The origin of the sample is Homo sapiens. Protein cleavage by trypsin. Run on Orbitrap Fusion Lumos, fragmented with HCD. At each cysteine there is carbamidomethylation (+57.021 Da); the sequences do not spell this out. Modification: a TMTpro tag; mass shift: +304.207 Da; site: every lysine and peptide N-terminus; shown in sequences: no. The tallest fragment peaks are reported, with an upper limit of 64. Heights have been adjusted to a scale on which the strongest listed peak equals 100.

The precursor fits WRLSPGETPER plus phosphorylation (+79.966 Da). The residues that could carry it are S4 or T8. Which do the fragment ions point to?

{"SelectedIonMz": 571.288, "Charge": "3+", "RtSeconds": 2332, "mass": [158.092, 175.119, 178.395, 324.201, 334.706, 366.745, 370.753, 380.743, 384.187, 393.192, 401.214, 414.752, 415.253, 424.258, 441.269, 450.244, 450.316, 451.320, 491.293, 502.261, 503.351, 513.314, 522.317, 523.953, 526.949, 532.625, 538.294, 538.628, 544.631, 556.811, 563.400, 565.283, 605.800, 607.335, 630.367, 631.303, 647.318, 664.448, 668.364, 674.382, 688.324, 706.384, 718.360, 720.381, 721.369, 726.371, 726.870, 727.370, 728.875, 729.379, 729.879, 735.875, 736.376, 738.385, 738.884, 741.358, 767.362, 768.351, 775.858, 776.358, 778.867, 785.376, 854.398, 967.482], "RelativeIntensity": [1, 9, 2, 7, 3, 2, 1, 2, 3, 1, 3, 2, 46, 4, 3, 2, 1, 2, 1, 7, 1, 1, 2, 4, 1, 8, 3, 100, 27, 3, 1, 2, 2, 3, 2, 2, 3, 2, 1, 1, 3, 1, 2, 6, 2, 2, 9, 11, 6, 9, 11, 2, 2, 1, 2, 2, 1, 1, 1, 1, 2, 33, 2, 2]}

Assigned site S4: WRLS[Phospho]PGETPER. Looking at y4 at 502.261, y6 at 688.324 and y7 at 785.376, the match is with S4, not with T8.

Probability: 99%
Ions assigned:
158.092 y1-NH3
175.119 y1
324.201 b2^2+
380.743 b3^2+
384.187 y3-NH3
393.192 y7^2+
401.214 y3
415.253 b4-H3PO4^2+
491.293 b1
502.261 y4
538.628 prec-H3PO4^3+
556.811 b7-H3PO4^2+
565.283 prec-H2O^3+
605.800 b7^2+
607.335 b8-H3PO4^2+
630.367 b2-NH3
631.303 y5
647.318 b8-H2O^2+
688.324 y6
720.381 b10-H3PO4^2+
767.362 y7-H2O
768.351 y7-NH3
785.376 y7
854.398 y8-H3PO4
967.482 y9-H3PO4